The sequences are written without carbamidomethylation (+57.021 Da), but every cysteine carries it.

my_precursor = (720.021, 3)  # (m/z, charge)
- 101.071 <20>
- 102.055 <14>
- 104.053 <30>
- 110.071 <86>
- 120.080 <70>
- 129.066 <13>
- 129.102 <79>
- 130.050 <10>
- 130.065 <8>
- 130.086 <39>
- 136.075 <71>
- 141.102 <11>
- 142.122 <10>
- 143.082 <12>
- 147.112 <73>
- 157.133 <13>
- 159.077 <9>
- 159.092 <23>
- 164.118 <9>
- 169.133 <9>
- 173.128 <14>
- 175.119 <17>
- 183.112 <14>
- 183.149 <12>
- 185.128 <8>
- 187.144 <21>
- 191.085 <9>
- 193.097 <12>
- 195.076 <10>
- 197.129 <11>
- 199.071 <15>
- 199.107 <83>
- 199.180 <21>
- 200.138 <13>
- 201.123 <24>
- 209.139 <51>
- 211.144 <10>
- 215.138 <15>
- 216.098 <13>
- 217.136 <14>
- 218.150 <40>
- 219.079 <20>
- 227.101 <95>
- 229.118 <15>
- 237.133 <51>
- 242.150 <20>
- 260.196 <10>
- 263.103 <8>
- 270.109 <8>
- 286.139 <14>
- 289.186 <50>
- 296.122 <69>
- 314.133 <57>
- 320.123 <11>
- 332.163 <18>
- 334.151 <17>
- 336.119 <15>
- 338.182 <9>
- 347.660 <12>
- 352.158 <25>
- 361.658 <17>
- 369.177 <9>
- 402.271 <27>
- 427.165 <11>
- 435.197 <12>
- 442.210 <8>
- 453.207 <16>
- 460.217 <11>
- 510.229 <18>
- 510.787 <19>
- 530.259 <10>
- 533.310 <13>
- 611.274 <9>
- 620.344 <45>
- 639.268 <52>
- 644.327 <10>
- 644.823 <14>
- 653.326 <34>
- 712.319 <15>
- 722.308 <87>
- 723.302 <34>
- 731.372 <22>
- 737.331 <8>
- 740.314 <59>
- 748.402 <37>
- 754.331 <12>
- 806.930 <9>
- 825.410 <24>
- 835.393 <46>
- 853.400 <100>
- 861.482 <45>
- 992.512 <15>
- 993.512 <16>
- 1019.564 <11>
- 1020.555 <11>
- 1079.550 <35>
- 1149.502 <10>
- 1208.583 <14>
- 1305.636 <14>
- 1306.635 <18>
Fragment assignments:
m/z 147.112: y1
m/z 218.150: y2
m/z 289.186: y3
m/z 402.271: y4
m/z 533.310: y5
m/z 620.344: y6
m/z 748.402: y7
m/z 861.482: y8
m/z 992.512: y9
m/z 1079.550: y10
m/z 1208.583: y11
m/z 1305.636: y12
m/z 653.326: y12^2+
m/z 237.133: b2
m/z 352.158: b3
m/z 453.207: b4
m/z 510.229: b5
m/z 639.268: b6
m/z 740.314: b7
m/z 853.400: b8
m/z 129.102: y1-H2O
m/z 130.086: y1-NH3
m/z 200.138: y2-H2O
m/z 201.123: y2-NH3
m/z 731.372: y7-NH3
m/z 644.327: y12-H2O^2+
m/z 644.823: y12-NH3^2+
m/z 334.151: b3-H2O
m/z 435.197: b4-H2O
m/z 722.308: b7-H2O
m/z 361.658: b7-H2O^2+
m/z 835.393: b8-H2O
m/z 209.139: a2
m/z 611.274: a6
m/z 712.319: a7
m/z 825.410: a8
m/z 143.082: int(AA)
m/z 157.133: int(LA-CO)
m/z 159.077: int(TG)
m/z 183.149: int(LP-CO)
m/z 185.128: int(LA)
m/z 187.144: int(TL-CO)
m/z 191.085: int(SM-CO)
m/z 197.129: int(TL-H2O)
m/z 199.107: int(PE-CO)
m/z 211.144: int(LP)
m/z 215.138: int(TL)
m/z 216.098: int(QS)
m/z 219.079: int(SM)
m/z 227.101: int(PE)
m/z 242.150: int(LQ)
m/z 296.122: int(PES-H2O)
m/z 314.133: int(PES)
m/z 332.163: int(SML)
m/z 460.217: int(SMLQ)
m/z 101.071: Q immonium
m/z 102.055: E immonium
m/z 104.053: M immonium
m/z 110.071: H immonium
m/z 993.512: y9 M+1
m/z 1306.635: y12 M+1
Sequence: HVDTGETLPESMLQSMLAAK 0.99
Modifications: none
Formula: C91H152N24O32S2
Explained intensity: 76%
Cleavages seen: 18 of 19
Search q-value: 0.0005
Precursor neutral mass: 2157.041 Da

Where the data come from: Proteins were digested with trypsin. These are HCD spectra acquired on Q Exactive.